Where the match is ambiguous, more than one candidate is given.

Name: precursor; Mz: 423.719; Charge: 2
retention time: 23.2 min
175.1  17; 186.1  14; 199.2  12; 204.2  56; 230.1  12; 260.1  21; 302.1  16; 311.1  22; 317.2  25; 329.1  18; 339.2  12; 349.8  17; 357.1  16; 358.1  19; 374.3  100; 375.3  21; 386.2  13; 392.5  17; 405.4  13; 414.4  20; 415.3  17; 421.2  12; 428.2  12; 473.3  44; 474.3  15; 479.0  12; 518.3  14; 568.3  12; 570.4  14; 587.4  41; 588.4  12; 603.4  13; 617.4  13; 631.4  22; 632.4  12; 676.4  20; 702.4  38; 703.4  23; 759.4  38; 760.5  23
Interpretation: SGDNVGLGK (prob. 99%)
Modifications: none
Molecular formula: C34H59N11O14
Cleavages seen: 7 of 8
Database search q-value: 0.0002
Peak assignments:
175.1  17 n/a; 186.1  14 y2-H2O; 199.2  12 n/a; 204.2  56 y2; 230.1  12 n/a; 260.1  21 b3; 302.1  16 n/a; 311.1  22 n/a; 317.2  25 y3; 329.1  18 n/a; 339.2  12 n/a; 349.8  17 n/a; 357.1  16 b4-NH3; 358.1  19 n/a; 374.3  100 y4; 375.3  21 y4 isotope; 386.2  13 n/a; 392.5  17 n/a; 405.4  13 n/a; 414.4  20 n/a; 415.3  17 n/a; 421.2  12 n/a; 428.2  12 n/a; 473.3  44 y5; 474.3  15 y5 isotope; 479.0  12 n/a; 518.3  14 n/a; 568.3  12 n/a; 570.4  14 y6-NH3; 587.4  41 y6; 588.4  12 y6 isotope; 603.4  13 n/a; 617.4  13 n/a; 631.4  22 n/a; 632.4  12 n/a; 676.4  20 n/a; 702.4  38 y7; 703.4  23 n/a; 759.4  38 y8; 760.5  23 y8 isotope

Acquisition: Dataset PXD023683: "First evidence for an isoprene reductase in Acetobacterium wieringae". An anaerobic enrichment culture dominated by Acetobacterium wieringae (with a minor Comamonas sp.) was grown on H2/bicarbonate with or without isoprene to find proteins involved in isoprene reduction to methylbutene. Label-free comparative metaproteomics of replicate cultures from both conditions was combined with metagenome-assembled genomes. Sample details: organism: enrichment culture (Acetobacterium wieringae and Comamonas sp.); material: cells; medium: H2/bicarbonate minimal medium; treatment: no isoprene; time: 10 days. The proteins had been digested by trypsin. The mass spectrometer used was Orbitrap Fusion Lumos, with HCD as the fragmentation method. The fragment scans are low resolution (about ±0.5 m/z).